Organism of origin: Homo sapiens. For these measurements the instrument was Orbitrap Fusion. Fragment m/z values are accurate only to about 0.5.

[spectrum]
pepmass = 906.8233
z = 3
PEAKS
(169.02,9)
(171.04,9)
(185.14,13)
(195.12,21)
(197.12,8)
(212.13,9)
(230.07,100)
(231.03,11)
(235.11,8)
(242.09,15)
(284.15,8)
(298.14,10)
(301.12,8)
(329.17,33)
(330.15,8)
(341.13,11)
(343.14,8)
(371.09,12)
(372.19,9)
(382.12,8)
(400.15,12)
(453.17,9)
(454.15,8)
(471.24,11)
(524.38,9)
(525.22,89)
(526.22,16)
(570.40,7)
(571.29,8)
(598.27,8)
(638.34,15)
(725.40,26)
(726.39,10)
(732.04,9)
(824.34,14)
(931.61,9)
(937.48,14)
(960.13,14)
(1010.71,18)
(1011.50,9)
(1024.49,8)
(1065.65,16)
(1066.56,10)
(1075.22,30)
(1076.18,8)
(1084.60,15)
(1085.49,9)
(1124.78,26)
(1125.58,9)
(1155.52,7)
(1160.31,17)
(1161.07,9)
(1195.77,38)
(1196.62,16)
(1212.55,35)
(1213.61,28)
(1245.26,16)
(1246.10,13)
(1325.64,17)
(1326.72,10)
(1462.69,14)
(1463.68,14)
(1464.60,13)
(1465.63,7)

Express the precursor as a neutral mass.
In daltons, 2717.448, from (m/z − 1.00728) × 3.

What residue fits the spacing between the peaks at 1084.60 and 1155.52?
The interval measures 70.92 and matches alanine (A), residue mass 71.04.

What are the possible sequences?
TQVAAVETGGITQHIGAFLVSLPSGEK[Label:13C(6)15N(2)]
Match confidence: 0.99

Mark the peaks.
y3(2+): 171.04
b2-H2O: 212.13
b2: 230.07
y2: 284.15
a3: 301.12
b3: 329.17
y3: 341.13
b4-H2O: 382.12
b4: 400.15
b5-H2O: 453.17
b5: 471.24
y5: 525.22
y5+i: 526.22
b6: 570.40
y6: 638.34
y7: 725.40
y7+i: 726.39
y14(2+): 732.04
y8: 824.34
y18(2+): 931.61
y9: 937.48
y19(2+): 960.13
y20(2+): 1010.71
y21(2+): 1075.22
y10: 1084.60
y10+i: 1085.49
y22(2+): 1124.78
y11: 1155.52
y23(2+): 1160.31
y24(2+): 1195.77
y12: 1212.55
y12+i: 1213.61
y25(2+): 1245.26
y13: 1325.64
y13+i: 1326.72
y14: 1462.69
y14+i: 1463.68

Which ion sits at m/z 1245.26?
The peak at m/z 1245.26 comes from y25(2+), that is, the last 25 residues (VAAVETGGITQHIGAFLVSLPSGEK), charge 2+.

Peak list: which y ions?
y2, y3, y5, y6, y7, y8, y9, y10, y11, y12, y13, y14, y18, y19, y20, y21, y22, y23, y24 and y25.

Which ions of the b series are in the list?
b2, b3, b4, b5 and b6.